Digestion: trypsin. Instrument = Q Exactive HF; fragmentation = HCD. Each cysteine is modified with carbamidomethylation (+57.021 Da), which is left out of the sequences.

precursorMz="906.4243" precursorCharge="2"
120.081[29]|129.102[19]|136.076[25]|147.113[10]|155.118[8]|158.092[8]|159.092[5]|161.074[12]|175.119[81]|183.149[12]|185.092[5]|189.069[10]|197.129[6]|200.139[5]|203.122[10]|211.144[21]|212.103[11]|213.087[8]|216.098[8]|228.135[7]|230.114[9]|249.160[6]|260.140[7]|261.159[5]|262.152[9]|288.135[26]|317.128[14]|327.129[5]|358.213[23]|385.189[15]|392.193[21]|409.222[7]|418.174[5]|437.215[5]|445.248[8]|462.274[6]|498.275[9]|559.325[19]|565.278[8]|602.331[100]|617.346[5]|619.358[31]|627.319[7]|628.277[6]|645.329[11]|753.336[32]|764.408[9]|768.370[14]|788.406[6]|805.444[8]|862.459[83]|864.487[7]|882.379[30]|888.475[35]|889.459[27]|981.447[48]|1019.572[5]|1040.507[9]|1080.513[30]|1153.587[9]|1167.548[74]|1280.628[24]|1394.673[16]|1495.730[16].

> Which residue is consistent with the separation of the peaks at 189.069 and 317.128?
A residue mass of 128.059, that of glutamine (Q), matches the observed gap of 128.059.

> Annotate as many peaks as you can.
  175.12 y1
  437.22 y3
  565.28 y4
  753.34 y6
  882.38 y7
  981.45 y8
  1080.51 y9
  1167.55 y10
  1280.63 y11
  1394.67 y12
  1495.73 y13
  189.07 b2
  317.13 b3
  418.17 b4
  158.09 y1-NH3
  628.28 b6-NH3
  161.07 a2
  120.08 immonium F

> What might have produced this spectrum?
1. GMQTNLSVVEGMQFDR - near certain, 99%

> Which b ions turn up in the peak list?
b2, b3 and b4.

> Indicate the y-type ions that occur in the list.
y1, y3, y4, y6, y7, y8, y9, y10, y11, y12 and y13.